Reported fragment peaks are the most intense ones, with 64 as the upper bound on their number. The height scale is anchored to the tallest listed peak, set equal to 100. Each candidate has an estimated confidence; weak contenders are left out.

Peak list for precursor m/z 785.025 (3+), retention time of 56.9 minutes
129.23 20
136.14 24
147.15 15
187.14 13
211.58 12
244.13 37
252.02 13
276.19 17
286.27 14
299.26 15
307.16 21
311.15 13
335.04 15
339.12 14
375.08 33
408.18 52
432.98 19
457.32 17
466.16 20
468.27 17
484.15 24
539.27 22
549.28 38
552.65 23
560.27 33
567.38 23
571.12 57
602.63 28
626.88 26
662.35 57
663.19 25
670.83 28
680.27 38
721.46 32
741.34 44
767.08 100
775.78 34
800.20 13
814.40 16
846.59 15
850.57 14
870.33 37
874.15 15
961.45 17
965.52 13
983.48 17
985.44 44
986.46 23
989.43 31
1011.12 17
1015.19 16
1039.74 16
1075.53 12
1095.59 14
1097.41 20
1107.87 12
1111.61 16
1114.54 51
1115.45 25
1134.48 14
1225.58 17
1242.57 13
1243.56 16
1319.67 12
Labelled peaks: y(1) = 147.15 | y(2) = 307.16 | y(3) = 408.18 | y(4) = 571.12 | y(4)^2 = 286.27 | y(6) = 741.34 | y(7) = 870.33 | y(8) = 985.44 | y(9) = 1114.54 | y(10) = 1242.57 | b(2) = 252.02 | b(4) = 466.16 | b(5) = 567.38 | b(6) = 680.27 | b(9) = 983.48 | b(10) = 1111.61 | y(9)-NH3 = 1097.41 | b(3)-H2O = 335.04 | b(5)-H2O = 549.28 | b(6)-H2O = 662.35 | b(9)-H2O = 965.52 | a(5) = 539.27 | imm Y = 136.14 | b(6)-H2O 13C = 663.19 | y(8) 13C = 986.46 | y(9) 13C = 1115.45
Assignment: NHTLTISTDQQEDEGLYTC(cam)K, 99%
Modified residues: carbamidomethylation on C19 | Explained intensity: 47% | Backbone bonds with an ion: 14 of 19 | Protein: Titin isoform X1 (ttn.1, A0AC58GHJ4) | Order taken from the database: N1-H2, T3-L4, S7-D9, G15-L16

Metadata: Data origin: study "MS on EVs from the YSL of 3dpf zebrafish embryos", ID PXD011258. Sample organism: Danio rerio. Experimental condition: material: extracellular vesicles. The digestion used trypsin. MS/MS on LTQ Orbitrap, fragmentation by HCD. Expect fragment mass errors of up to 0.5 m/z.